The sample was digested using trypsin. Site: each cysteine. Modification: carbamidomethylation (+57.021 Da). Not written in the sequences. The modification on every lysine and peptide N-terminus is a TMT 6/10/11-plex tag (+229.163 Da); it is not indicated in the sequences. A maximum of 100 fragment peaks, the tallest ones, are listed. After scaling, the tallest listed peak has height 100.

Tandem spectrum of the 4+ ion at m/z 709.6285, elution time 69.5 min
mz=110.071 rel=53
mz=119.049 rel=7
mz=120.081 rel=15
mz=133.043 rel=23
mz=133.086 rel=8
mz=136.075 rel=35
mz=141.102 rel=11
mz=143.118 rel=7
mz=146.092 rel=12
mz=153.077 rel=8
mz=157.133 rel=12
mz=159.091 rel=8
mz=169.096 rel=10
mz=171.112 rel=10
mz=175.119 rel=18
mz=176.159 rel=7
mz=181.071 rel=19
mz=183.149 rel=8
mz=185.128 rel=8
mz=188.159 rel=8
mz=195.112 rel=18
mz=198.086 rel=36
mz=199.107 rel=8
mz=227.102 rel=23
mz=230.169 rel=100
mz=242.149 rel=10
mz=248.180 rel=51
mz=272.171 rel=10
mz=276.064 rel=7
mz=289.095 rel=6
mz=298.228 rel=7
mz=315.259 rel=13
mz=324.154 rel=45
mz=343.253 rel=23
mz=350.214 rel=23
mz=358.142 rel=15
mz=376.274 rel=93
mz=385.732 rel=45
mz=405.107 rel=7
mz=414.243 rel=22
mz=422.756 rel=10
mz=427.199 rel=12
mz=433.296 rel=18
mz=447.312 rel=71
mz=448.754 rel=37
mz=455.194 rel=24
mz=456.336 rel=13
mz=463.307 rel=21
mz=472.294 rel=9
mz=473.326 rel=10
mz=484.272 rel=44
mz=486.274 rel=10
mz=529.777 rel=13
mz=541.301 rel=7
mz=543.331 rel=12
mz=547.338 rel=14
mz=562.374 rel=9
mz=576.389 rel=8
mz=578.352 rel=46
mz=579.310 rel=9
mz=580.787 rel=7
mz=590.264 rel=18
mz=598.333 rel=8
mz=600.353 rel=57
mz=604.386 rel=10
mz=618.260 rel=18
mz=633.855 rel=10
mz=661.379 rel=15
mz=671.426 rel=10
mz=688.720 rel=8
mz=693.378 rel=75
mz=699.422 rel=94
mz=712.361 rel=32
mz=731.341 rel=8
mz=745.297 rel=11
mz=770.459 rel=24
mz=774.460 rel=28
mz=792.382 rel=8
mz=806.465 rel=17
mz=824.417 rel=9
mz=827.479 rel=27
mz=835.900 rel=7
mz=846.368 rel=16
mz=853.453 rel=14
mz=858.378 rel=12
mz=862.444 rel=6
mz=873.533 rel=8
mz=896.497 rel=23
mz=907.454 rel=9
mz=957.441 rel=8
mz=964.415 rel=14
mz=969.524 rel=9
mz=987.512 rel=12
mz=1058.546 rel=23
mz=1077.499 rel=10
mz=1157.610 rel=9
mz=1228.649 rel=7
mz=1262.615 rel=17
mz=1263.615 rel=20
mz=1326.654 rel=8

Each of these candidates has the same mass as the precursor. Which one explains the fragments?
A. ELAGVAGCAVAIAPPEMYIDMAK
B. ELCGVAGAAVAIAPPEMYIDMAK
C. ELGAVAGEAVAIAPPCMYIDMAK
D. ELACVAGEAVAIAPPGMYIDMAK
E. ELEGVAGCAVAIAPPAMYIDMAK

A = ELAGVAGCAVAIAPPEMYIDMAK. How many b and y ions does each candidate match? 18 for A, 13 for B, 11 for C, 10 for D and 7 for E.

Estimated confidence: very strong
Peak annotations: y1 at 376.274, y2 at 447.312, y3 at 578.352, y4 at 693.378, y5 at 806.465, y6 at 969.524, y9 at 1326.654, y10^2+ at 712.361, b2 at 472.294, b3 at 543.331, b4 at 600.353, b5 at 699.422, b6 at 770.459, b7 at 827.479, b8 at 987.512, b9 at 1058.546, b10 at 1157.610, b11 at 1228.649, a5 at 671.426, int(LAG) at 242.149, int(AGC) at 289.095, int(PPE) at 324.154, int(PEM) at 358.142, int(PPEM) at 455.194, int(PPEMY) at 618.260, int(PPEMYI) at 731.341, immonium C(cam) at 133.043, immonium Y at 136.075, tag ion at 230.169